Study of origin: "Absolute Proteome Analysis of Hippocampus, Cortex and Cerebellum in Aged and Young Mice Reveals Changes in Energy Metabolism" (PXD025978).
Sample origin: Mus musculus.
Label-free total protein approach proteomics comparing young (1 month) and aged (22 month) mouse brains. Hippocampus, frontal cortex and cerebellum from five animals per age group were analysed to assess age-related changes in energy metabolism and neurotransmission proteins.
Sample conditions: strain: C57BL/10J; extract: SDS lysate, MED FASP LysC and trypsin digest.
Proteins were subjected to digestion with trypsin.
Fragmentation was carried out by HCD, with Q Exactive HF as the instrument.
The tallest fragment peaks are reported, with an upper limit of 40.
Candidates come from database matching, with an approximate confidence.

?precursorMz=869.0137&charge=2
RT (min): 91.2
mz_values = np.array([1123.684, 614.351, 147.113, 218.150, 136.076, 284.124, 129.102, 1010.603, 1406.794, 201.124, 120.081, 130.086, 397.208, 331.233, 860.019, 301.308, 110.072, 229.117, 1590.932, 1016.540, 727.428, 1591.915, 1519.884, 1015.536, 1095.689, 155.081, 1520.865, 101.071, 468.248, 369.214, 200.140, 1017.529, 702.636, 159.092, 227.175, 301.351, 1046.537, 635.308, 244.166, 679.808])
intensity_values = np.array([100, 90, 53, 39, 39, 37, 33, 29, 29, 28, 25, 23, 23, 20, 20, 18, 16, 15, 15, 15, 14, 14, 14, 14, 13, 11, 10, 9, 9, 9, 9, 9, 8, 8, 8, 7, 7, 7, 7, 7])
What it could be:
#1 EVQTAVRLLLPGELAK - good, 90%
Modifications: none
Share of listed intensity explained: 75%
Cleavages seen: 6 of 15
Assigned peaks: 101.07 immonium Q, 129.10 y1-H2O, 130.09 y1-NH3, 147.11 y1, 155.08 internal-PG, 200.14 y2-H2O, 201.12 a2, 218.15 y2, 227.18 internal-LL, 229.12 b2, 284.12 internal-PGE, 331.23 y3, 397.21 internal-LPGE, 468.25 internal-PGELA, 614.35 y6, 727.43 y7, 860.02 precursor-H2O++, 1010.60 b9, 1095.69 a10, 1123.68 b10, 1406.79 b13, 1519.88 b14, 1590.93 b15